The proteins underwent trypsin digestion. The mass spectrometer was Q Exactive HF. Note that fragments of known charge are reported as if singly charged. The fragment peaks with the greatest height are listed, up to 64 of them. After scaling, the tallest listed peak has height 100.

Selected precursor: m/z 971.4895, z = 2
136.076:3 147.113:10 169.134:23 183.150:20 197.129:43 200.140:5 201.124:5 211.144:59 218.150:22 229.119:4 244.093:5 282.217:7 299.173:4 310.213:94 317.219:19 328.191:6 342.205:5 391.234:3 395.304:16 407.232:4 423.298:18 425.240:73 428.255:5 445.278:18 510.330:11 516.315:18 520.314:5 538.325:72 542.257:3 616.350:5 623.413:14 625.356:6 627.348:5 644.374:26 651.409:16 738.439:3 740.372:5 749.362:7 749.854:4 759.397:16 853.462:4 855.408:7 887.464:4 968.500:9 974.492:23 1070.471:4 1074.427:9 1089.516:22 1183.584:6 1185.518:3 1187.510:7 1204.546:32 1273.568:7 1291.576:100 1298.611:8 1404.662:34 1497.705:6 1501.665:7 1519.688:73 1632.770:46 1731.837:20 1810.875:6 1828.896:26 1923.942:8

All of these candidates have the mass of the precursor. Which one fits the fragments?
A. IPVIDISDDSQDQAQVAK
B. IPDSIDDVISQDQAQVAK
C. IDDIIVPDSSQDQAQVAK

Answer: A, IPVIDISDDSQDQAQVAK. Tally of matched b and y ions: 28 for A, 17 for B and 15 for C.

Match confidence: confident, 99%
Identified fragments: 147.113 y1; 218.150 y2; 317.219 y3; 445.278 y4; 516.315 y5; 644.374 y6; 759.397 y7; 887.464 y8; 974.492 y9; 1089.516 y10; 1204.546 y11; 1291.576 y12; 1404.662 y13; 1519.688 y14; 1632.770 y15; 1731.837 y16; 1828.896 y17; 211.144 b2; 310.213 b3; 423.298 b4; 538.325 b5; 651.409 b6; 738.439 b7; 853.462 b8; 968.500 b9; 1183.584 b11; 1298.611 b12; 1497.705 b14; 200.140 y2-H2O; 201.124 y2-NH3; 428.255 y4-NH3; 627.348 y6-NH3; 1187.510 y11-NH3; 1273.568 y12-H2O; 1810.875 y17-H2O; 520.314 b5-H2O; 183.150 a2; 282.217 a3; 395.304 a4; 510.330 a5; 623.413 a6; 169.134 internal PV-CO; 197.129 internal PV; 229.119 internal ID; 244.093 internal QD; 299.173 internal AQV; 342.205 internal IDI; 425.240 internal PVID; 625.356 internal PVIDIS